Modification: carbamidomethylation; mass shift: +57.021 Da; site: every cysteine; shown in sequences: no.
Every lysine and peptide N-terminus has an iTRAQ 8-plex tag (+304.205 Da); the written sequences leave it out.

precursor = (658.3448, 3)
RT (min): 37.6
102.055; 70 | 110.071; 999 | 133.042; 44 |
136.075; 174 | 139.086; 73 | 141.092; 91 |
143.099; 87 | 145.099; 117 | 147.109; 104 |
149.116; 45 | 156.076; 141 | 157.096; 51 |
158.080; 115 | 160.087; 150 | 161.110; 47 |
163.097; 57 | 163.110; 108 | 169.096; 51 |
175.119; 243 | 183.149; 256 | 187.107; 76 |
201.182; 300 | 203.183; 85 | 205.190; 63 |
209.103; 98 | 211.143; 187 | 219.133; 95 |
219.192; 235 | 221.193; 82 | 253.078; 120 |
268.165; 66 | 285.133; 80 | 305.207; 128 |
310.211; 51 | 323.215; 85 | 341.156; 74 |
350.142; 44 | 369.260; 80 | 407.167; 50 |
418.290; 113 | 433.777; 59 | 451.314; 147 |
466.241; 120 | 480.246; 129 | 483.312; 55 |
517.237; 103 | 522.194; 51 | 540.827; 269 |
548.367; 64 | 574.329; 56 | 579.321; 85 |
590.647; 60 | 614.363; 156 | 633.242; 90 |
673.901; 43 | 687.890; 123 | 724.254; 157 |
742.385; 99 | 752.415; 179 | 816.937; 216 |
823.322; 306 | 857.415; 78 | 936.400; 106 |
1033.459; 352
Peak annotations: {"102.055": "E immonium", "110.071": "H immonium", "341.156": "y3", "369.260": "b1++", "433.777": "b2++", "483.312": "b3++", "540.827": "b4++", "614.363": "b5++", "687.890": "b6++", "752.415": "b7++", "816.937": "b8++"}
Assignment: KEVDFFEEHAN
How sure: 0.99
Modifications: only the fixed ones | Calculated monoisotopic mass: 1972.0152 Da | Mass error: -1.3 ppm | Cleavages seen: 8 of 10 | From protein: ADP-ribosylation factor GTPase-activating protein 2 (C7M84_014184, A0A3R7MR04) | Taxon: Penaeus vannamei | Observed mass: 1972.013 Da | Termini: one end was not made by the enzyme | Stretches of unproven order: H9-N11

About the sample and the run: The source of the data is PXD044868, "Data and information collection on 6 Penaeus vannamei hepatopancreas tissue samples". Species sampled: Penaeus vannamei. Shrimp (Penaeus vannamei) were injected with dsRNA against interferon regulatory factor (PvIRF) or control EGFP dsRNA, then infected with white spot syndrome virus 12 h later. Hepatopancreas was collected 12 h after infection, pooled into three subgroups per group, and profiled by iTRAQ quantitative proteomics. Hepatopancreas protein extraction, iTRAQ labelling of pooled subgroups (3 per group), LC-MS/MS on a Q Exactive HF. Sample conditions: material: hepatopancreas; treatment: white spot syndrome virus infection; time: 12 h post infection. Enzymatic digestion was performed using trypsin. The instrument used was Q Exactive HF.